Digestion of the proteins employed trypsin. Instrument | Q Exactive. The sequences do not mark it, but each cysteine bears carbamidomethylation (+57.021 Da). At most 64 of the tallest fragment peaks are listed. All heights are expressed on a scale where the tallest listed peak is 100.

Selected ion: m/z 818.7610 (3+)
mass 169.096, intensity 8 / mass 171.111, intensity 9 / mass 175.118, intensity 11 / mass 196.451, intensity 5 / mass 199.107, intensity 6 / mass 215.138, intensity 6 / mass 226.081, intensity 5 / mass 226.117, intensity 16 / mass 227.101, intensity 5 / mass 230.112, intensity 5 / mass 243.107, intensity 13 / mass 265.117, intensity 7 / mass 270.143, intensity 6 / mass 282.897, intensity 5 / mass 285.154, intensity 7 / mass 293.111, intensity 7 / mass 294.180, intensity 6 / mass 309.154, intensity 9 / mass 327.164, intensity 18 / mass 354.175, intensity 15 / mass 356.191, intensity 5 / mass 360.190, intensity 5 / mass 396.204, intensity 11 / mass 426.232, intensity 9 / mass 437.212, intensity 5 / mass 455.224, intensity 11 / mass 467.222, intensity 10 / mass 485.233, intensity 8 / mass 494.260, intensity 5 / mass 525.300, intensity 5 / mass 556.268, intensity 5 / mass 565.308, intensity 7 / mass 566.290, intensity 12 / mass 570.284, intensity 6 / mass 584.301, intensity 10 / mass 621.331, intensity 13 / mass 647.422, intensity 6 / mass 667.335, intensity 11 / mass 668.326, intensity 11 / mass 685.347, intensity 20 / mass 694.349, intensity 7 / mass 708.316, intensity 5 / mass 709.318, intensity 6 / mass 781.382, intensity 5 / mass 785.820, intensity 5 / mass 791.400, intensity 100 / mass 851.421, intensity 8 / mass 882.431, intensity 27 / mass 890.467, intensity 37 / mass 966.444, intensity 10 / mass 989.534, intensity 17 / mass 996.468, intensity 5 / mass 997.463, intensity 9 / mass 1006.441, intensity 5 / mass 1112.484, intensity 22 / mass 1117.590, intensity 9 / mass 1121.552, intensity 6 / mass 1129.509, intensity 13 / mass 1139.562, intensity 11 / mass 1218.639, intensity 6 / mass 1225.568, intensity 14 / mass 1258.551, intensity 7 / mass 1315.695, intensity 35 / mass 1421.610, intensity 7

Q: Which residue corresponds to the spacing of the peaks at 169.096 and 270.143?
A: gap=101.047; residue=threonine (T); residue mass=101.048

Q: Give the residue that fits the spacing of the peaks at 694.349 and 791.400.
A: The residue mass of proline (P) is 97.053, which matches the gap of 97.051.

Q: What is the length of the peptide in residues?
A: It contains 22 residues.

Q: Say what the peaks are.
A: y1+ +R (175.118), y4+ +YQV (565.308), y5+ +E (694.349), y6+ +P (791.400), y6++ (396.204), y7+ +V (890.467), y8+ +V (989.534), y9+ +Q (1117.590), y10+ +T (1218.639), y11+ +P (1315.695), b2+ +PA (169.096), b3+ +T (270.143), b5+ +NT (485.233), b6+ +V (584.301), b7+ +T (685.347), b11+ (1139.562), b5-H2O+ (467.222), b6-H2O+ (566.290), b7-H2O+ (667.335), b7-NH3+ (668.326), b11-H2O+ (1121.552), int. TP-CO (171.111), int. TP (199.107), int. PQ (226.117), int. PE (227.101), int. QT (230.112), int. EY-CO (265.117), int. EY (293.111), int. TPQ-H2O (309.154), int. TPQ (327.164), int. PQQ (354.175), int. VTPQ (426.232), int. TPQQ (455.224), int. PTQVV (525.300)

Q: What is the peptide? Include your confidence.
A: PATNTVTPQQTPTQVVPEYQVR (99%)

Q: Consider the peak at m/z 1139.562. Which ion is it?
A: m/z 1139.562: b11+, the first 11 residues (PATNTVTPQQT), charge 1+.